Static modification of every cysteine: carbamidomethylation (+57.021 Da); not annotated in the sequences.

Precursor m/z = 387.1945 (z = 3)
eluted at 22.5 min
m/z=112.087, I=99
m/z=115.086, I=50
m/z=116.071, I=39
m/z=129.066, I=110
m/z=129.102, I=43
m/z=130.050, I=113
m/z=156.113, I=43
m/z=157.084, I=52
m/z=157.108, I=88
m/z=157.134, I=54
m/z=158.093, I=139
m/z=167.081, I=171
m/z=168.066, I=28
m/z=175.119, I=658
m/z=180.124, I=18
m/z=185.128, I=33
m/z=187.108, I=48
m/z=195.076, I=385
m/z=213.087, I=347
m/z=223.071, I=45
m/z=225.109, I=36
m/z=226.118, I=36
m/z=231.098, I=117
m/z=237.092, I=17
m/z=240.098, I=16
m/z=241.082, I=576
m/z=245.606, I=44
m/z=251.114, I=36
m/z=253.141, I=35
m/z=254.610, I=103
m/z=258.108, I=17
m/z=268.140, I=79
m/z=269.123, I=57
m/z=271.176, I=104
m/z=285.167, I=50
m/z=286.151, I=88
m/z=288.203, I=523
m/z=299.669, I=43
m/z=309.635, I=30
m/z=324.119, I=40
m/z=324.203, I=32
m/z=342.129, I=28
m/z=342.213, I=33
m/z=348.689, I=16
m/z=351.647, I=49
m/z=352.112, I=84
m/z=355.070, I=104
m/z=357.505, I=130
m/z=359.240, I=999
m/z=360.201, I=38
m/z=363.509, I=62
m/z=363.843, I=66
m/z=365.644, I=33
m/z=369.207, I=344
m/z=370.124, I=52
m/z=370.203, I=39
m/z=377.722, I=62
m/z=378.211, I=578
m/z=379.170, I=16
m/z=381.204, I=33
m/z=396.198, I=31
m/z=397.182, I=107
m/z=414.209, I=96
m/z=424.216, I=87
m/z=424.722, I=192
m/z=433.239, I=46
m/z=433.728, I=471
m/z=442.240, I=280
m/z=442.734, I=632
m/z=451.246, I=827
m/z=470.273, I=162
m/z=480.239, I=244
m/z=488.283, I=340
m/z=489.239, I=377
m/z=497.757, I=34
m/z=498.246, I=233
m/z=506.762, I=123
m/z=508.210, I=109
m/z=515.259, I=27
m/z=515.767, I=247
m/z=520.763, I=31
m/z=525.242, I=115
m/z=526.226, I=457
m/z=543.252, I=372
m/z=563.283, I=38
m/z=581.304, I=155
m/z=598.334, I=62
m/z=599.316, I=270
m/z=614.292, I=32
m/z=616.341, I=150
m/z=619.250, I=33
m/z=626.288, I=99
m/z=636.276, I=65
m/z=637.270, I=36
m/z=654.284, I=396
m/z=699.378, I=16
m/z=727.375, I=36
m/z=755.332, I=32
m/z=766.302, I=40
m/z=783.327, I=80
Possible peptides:
* EEERQEALR (0.85)
PTMs: none
Calculated monoisotopic mass: 1158.5629 Da
Explained intensity: 61%
Order not shown by the fragments: E3-R4
Matched peaks: 112.087 = imm. R-NH3, 157.108 = y1-H2O, 157.134 = internal-AL-CO, 158.093 = y1-NH3, 175.119 = y1, 180.124 = y3^2+, 185.128 = internal-AL, 231.098 = a2, 240.098 = internal-QE-H2O, 241.082 = b2-H2O, 258.108 = internal-QE, 268.140 = internal-ER-H2O, 271.176 = y2-NH3, 285.167 = internal-RQ, 286.151 = internal-ER, 288.203 = y2, 299.669 = y5-H2O^2+, 342.213 = y3-NH3, 359.240 = y3, 370.124 = b3-H2O, 377.722 = y6-H2O^2+, 378.211 = y6-NH3^2+, 396.198 = internal-ERQ-H2O, 414.209 = internal-ERQ, 442.240 = y7-H2O^2+, 442.734 = y7-NH3^2+, 451.246 = y7^2+, 470.273 = y4-H2O, 488.283 = y4, 506.762 = y8-H2O^2+, 515.767 = y8^2+, 526.226 = b4-H2O, 543.252 = internal-EERQ, 598.334 = y5-H2O, 599.316 = y5-NH3, 616.341 = y5, 654.284 = b5-H2O, 783.327 = b6-H2O

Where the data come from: Source organism: Homo sapiens. Ions fragmented via HCD.